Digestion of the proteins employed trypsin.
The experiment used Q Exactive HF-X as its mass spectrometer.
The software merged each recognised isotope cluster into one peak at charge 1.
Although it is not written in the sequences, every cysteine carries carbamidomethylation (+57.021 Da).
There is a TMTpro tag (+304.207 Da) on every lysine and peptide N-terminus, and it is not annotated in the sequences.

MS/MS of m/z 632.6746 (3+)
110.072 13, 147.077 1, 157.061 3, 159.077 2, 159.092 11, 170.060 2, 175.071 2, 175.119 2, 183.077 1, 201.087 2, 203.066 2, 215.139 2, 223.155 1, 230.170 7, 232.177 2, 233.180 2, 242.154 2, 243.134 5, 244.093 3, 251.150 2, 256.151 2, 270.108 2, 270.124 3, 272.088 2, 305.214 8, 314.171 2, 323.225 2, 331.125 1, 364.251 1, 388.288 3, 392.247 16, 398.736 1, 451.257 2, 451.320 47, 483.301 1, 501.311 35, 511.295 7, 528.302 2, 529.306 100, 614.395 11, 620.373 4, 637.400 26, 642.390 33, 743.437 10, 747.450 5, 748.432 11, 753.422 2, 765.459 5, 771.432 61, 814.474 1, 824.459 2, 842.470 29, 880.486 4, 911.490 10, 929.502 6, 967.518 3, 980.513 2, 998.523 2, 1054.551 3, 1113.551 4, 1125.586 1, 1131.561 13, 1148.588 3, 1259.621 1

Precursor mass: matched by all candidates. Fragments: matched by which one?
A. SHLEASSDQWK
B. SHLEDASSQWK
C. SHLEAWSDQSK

A, i.e. SHLEASSDQWK.

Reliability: 99%
Fragment matches: 110.072 (immonium H) | 147.077 (SS-CO internal) | 157.061 (SS-H2O internal) | 159.077 (AS internal) | 159.092 (immonium W) | 175.071 (SS internal) | 183.077 (EA-H2O internal) | 201.087 (EA internal) | 203.066 (SD internal) | 215.139 (LE-CO internal) | 223.155 (HL-CO internal) | 243.134 (LE internal) | 244.093 (DQ internal) | 251.150 (HL internal) | 256.151 (b2-H2O^2+) | 305.214 (whole tag) | 314.171 (LEA internal) | 331.125 (SDQ internal) | 364.251 (a1) | 392.247 (b1) | 451.320 (y1) | 501.311 (a2) | 511.295 (b2-H2O) | 529.306 (b2) | 614.395 (a3) | 620.373 (y2-NH3) | 637.400 (y2) | 642.390 (b3) | 743.437 (a4) | 747.450 (y3-H2O) | 748.432 (y3-NH3) | 753.422 (b4-H2O) | 765.459 (y3) | 771.432 (b4) | 814.474 (a5) | 824.459 (b5-H2O) | 842.470 (b5) | 880.486 (y4) | 911.490 (b6-H2O) | 929.502 (b6) | 967.518 (y5) | 998.523 (b7-H2O) | 1054.551 (y6) | 1113.551 (b8-H2O) | 1125.586 (y7) | 1131.561 (b8) | 1259.621 (b9)